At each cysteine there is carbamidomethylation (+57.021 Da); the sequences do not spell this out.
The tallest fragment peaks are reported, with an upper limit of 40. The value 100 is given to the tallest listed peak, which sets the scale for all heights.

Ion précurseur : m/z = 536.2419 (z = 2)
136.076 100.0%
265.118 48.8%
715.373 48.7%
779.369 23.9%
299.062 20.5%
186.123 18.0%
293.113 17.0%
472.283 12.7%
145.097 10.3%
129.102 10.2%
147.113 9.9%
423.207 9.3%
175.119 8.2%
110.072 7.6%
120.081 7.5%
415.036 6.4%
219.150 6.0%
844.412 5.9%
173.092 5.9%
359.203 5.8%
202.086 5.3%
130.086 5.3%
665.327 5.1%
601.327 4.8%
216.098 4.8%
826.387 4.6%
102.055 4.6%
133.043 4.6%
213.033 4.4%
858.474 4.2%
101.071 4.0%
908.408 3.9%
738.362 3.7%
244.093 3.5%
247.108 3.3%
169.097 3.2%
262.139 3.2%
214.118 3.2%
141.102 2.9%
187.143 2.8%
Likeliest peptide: YENELTM[Oxidation]R
Match confidence: 99%
Theoretical neutral mass: 1070.4703 Da
Error: -0.9 ppm
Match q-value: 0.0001
Order not shown by the fragments: E4-M7
Interpreted peaks:
  102.055 imm(E)
  136.076 imm(Y)
  175.119 y1
  216.098 internal-EN-CO
  244.093 internal-EN
  265.118 a2
  293.113 b2
  359.203 y3-CH4SO
  472.283 y4-CH4SO
  601.327 y5-CH4SO
  665.327 y5
  715.373 y6-CH4SO
  779.369 y6
  844.412 y7-CH4SO
  908.408 y7

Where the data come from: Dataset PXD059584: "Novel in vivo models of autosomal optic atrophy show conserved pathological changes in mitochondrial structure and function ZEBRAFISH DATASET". Taxon: Danio rerio. The study tests how loss of Opa1, the gene behind autosomal optic atrophy, affects mitochondrial proteins in vivo, using zebrafish opa1 crispant larvae. Heads of opa1 crispant and buffer-injected control larvae at about 123 hours post fertilisation were compared by label-free proteomics. Recorded for this sample: material: larval heads. Cleaved with trypsin. Instrument for these spectra: Q Exactive. These are deconvoluted peaks, so an ion of higher charge, the precursor included, can appear at its 1+ m/z.